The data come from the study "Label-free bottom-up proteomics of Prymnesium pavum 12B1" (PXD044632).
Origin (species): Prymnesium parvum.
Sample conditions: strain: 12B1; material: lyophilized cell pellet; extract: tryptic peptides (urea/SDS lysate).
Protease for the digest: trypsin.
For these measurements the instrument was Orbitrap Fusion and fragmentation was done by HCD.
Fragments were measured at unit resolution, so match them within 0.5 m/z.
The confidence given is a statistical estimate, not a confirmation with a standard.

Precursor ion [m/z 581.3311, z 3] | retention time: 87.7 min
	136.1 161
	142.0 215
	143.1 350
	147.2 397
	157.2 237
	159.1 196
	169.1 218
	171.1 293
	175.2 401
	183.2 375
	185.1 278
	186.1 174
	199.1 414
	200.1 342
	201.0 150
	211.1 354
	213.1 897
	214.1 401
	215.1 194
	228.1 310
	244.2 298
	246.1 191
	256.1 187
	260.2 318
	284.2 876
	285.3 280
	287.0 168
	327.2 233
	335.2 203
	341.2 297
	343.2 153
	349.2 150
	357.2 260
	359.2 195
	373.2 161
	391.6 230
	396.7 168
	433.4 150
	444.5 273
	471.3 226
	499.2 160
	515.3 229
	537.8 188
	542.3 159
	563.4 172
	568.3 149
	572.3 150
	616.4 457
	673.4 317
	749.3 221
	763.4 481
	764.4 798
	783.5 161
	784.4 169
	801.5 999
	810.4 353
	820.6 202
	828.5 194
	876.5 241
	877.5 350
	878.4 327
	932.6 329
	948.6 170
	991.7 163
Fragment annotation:
- y1, 147.2
- a2, 183.2
- b2, 211.1
- y2, 260.2
- a3, 284.2
- b6 2+, 349.2
- y3, 373.2
- b8 2+, 471.3
- y5, 515.3
- b5, 568.3
- y6, 616.4
- y8, 801.5
- b7, 810.4
- y9, 932.6
Best hit: LPTKQELMGQTAALLK
Conf.: 0.99
Alternatives: nothing close
Molecular formula: C77H136N20O23S | Precursor mass error: -5.3 ppm | Explained intensity: 29% | Residues the ladder does not order: L1-P2, T3-Q5, G9-Q10